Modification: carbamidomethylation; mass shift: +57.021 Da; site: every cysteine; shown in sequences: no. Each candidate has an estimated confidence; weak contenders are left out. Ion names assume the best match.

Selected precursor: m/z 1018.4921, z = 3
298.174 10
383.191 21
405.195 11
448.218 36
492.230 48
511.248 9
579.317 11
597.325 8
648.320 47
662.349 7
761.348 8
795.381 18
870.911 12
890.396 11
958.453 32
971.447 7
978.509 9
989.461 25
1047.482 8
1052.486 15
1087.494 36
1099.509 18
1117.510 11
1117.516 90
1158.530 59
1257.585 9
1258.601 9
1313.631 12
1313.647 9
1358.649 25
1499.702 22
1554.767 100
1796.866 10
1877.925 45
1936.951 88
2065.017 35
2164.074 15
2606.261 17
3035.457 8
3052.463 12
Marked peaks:
| m/z | ion |
|---|---|
| 405.195 | y3 |
| 492.230 | y4 |
| 648.320 | y6 |
| 795.381 | y7 |
| 958.453 | y8 |
| 1087.494 | y9 |
| 1158.530 | y10 |
| 1257.585 | y11 |
| 1358.649 | y12 |
| 1554.767 | y14 |
| 870.911 | y16²⁺ |
| 1936.951 | y18 |
| 2065.017 | y20 |
| 2164.074 | y21 |
| 2606.261 | y25 |
| 448.218 | b4 |
| 761.348 | b7 |
| 890.396 | b8 |
| 989.461 | b9 |
| 1117.516 | b11 |
| 1313.631 | b13 |
| 1499.702 | b15 |
| 1796.866 | b18 |
| 971.447 | b9-H2O |
| 1099.509 | b11-H2O |
| 1877.925 | b19-H2O |
| 298.174 | int(PVT) |
| 383.191 | int(PVGE) |
| 579.317 | int(PVGEPV) |
| 597.325 | int(PVTVAE) |
Sequence: ATFQPTDEVGAPVGEPVTVAEYFGVSEEK
ID confidence: 99%
Modifications: none; Formula: C137H205N31O48; Monoisotopic mass: 3052.4553 Da; Error: -0.3 ppm; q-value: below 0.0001; From protein: SapC surface layer protein (CCNA_00215, A0A0H3C4Q7); Residues: 185-213; Neutral mass: 3052.454 Da

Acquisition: Sampled organism(s): Caulobacter vibrioides NA1000. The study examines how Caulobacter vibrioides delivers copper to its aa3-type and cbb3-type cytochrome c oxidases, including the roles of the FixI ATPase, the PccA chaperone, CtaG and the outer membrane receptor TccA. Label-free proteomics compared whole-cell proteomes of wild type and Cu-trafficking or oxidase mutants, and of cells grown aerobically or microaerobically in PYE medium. Conditions of this sample: strain: NA1000; material: whole cells. Protein cleavage by trypsin. The instrument was timsTOF Pro.